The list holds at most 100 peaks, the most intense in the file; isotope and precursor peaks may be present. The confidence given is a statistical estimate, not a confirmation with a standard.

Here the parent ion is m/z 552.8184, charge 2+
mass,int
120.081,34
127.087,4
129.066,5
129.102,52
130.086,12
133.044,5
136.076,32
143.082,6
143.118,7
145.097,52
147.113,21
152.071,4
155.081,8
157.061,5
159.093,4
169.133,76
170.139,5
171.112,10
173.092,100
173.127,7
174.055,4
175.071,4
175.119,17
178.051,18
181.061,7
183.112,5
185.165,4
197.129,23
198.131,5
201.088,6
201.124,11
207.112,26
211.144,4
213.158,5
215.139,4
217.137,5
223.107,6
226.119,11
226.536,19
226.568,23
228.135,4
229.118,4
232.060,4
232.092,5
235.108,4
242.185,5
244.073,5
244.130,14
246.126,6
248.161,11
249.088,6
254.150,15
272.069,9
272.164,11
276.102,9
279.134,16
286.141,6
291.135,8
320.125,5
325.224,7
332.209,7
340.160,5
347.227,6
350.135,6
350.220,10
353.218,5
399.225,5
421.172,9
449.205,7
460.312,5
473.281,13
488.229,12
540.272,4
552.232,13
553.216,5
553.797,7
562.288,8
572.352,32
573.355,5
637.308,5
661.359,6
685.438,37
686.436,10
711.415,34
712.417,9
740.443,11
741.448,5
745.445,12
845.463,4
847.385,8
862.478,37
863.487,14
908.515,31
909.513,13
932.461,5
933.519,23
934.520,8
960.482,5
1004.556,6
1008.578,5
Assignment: PVYGEVLVTK
Match probability: 90%
Modifications: none; Formula: C52H85N11O15; Theoretical neutral mass: 1103.6227 Da; Mass error: -0.4 ppm; Matched intensity: 24%; Organism: Fervidobacterium changbaicum; Observed mass: 1103.622 Da; Specificity: one end was not made by the enzyme; Order not fixed by the main ion series: P1-V2, G4-V6
Peaks accounted for: 169.13 a2 | 129.10 y1-H2O | 136.08 Y immonium | 908.52 y8 | 197.13 b2 | 147.11 y1 | 909.51 y8 isotope | 745.45 y7 | 130.09 y1-NH3 | 248.16 y2 | 347.23 y3 | 460.31 y4 | 198.13 b2 isotope | 170.14 a2 isotope

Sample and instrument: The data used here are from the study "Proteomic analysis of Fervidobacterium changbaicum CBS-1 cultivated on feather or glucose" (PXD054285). Source organism: Fervidobacterium changbaicum. Cleaved with trypsin. The mass spectrometer used for acquisition was Orbitrap Exploris 480.